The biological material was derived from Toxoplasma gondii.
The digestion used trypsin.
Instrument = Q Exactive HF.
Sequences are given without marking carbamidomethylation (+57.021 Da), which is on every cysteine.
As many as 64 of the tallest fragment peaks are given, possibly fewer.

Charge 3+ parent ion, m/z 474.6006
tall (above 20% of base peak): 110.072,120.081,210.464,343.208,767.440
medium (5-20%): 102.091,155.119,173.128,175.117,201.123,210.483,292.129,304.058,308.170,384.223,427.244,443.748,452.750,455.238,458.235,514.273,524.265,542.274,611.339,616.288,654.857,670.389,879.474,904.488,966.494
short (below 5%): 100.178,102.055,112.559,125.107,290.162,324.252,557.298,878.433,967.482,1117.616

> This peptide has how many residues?
Residues: 13.

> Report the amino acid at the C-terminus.
Arginine, R.

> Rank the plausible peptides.
LSFGLHPLVDPAR
Probability: 0.99

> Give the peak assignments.
110.072  imm. H
120.081  imm. F
173.128  a2
175.117  y1
201.123  b2
292.129  int SFG
308.170  int GLH
343.208  y3
384.223  y7^2+
443.748  y8-18^2+
452.750  y8^2+
455.238  int FGLH
458.235  y4
557.298  y5
611.339  y11^2+
654.857  y12^2+
670.389  y6
767.440  y7
904.488  y8